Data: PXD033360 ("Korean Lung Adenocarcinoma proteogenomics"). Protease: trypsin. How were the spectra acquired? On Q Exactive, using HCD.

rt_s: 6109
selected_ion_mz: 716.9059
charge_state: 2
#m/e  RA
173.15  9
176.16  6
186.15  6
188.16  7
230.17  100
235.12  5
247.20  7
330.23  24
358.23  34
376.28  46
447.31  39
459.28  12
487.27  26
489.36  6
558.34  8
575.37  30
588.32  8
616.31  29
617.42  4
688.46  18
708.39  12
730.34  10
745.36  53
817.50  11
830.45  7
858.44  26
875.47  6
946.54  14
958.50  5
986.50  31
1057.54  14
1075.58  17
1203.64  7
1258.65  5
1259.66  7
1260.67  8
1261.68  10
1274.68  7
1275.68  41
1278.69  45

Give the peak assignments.
tag ion 230.17, b4+ 745.36, y1+ 376.28, y2+ 447.31, b1+ 358.23, b6+ 986.50, y3+ 575.37, b3+ 616.31, b5+ 858.44, b2+ 487.27, a1+ 330.23, y4+ 688.46, y7+ 1075.58, b7+ 1057.54, y6+ 946.54, parent-NH3++ 708.39, a2+ 459.28, y5+ 817.50, a3+ 588.32, y3-NH3+ 558.34, a5+ 830.45, a6+ 958.50

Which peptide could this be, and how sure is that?
[TMT6plex]-QEEELQAK[TMT6plex]
Confidence in the match: confident
Next best: nothing close